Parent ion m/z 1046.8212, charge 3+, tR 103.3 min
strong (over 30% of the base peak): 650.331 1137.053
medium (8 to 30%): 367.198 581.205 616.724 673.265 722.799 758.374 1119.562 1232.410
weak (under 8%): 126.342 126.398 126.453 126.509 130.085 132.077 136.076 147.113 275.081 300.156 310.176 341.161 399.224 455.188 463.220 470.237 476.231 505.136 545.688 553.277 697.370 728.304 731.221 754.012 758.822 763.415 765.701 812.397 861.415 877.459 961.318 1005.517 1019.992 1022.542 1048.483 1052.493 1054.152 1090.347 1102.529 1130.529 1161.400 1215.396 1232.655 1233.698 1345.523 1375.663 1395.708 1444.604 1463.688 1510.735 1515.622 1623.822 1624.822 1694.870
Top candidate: NC[Carbamidomethyl]DDPETEEAALVAIDYINQNLPWGYK
P(correct): 99%
Modified residues: carbamidomethylation on C2
Elemental formula: C138H204N34O48S
Theoretical neutral mass: 3137.4288 Da
Mass error: +4.1 ppm
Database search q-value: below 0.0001
Source protein: Alpha-2-HS-glycoprotein (AHSG, P02765)
Position in protein: 31-57
Organism: Homo sapiens
Marked peaks: y1-NH3 at 130.085 | imm. Y at 136.076 | y1 at 147.113 | b2 at 275.081 | internal-AID at 300.156 | y2 at 310.176 | internal-PWG at 341.161 | y3 at 367.198 | internal-VAID at 399.224 | internal-AIDY at 463.220 | internal-INQN at 470.237 | b4 at 505.136 | y4 at 553.277 | y5 at 650.331 | y6 at 763.415 | y7 at 877.459 | b8 at 961.318 | y8 at 1005.517 | y9-NH3 at 1102.529 | y9 at 1119.562 | b10 at 1161.400 | y10 at 1232.655 | b12 at 1345.523 | y11 at 1395.708 | b13 at 1444.604 | y12 at 1510.735 | b14 at 1515.622 | y13 at 1623.822 | y13 isotope at 1624.822 | y14 at 1694.870

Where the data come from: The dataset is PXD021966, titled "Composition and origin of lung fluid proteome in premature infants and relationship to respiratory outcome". Species sampled: Homo sapiens. Sample details: material: tracheal aspirate; clinical group: intubated premature infant with lung injury. Proteins were subjected to digestion with trypsin. MS2 spectra: HCD, acquired on Q Exactive.